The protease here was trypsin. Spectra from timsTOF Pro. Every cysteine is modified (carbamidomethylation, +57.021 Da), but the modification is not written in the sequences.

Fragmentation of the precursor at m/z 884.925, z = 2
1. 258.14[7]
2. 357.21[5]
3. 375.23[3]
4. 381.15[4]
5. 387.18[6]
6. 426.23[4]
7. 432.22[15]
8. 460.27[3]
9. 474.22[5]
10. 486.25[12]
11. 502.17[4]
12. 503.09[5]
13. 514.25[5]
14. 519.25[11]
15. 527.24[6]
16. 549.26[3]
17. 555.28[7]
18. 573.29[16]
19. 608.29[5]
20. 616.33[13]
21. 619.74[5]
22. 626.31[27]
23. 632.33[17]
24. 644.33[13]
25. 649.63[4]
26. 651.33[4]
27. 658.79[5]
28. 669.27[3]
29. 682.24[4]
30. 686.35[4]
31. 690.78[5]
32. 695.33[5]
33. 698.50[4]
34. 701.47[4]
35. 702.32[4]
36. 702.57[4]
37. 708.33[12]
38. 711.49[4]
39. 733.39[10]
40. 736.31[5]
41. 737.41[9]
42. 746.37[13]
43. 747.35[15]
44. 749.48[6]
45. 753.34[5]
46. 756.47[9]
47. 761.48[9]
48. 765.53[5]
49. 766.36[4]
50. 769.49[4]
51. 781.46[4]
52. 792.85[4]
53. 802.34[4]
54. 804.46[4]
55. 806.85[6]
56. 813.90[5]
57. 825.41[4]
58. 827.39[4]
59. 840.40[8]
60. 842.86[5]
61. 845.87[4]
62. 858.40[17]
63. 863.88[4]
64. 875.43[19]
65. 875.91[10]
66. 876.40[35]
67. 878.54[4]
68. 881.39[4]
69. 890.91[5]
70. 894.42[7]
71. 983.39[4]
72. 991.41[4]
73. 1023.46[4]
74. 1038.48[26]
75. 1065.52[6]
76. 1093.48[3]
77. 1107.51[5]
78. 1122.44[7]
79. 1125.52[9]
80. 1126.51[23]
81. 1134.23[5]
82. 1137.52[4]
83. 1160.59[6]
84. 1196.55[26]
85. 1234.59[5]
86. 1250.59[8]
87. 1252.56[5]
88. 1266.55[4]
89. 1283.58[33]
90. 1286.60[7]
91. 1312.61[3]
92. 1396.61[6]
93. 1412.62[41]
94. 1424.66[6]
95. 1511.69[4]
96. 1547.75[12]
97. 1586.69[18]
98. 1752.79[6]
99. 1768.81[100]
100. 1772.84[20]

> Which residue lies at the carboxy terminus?
That is lysine (K).

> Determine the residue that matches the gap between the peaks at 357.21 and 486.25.
Taking the difference yields 129.04, in agreement with glutamate (E), residue mass 129.04.

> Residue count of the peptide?
19 residues in total.

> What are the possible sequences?
SGLVESASYENLSGGGGGK
Posterior probability: 0.99

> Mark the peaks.
ion	m/z
b3	258.14
b4	357.21
y6	432.22
b5	486.25
y7	519.25
b6-H2O	555.28
b6	573.29
a7	616.33
b7-H2O	626.31
y8	632.33
b7	644.33
y9	746.37
y16-H2O++	747.35
y10-NH3	858.40
y10	875.43
precursor-H2O++	875.91
precursor-NH3++	876.40
b9	894.42
b10	1023.46
y11	1038.48
y12-H2O	1107.51
y12	1125.52
y13	1196.55
b12	1250.59
y14-NH3	1266.55
y14	1283.58
y15	1412.62
y16	1511.69

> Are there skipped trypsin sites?
The peptide contains none.

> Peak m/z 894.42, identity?
What appears at m/z 894.42 is b9, namely the first 9 residues (SGLVESASY), charge 1+.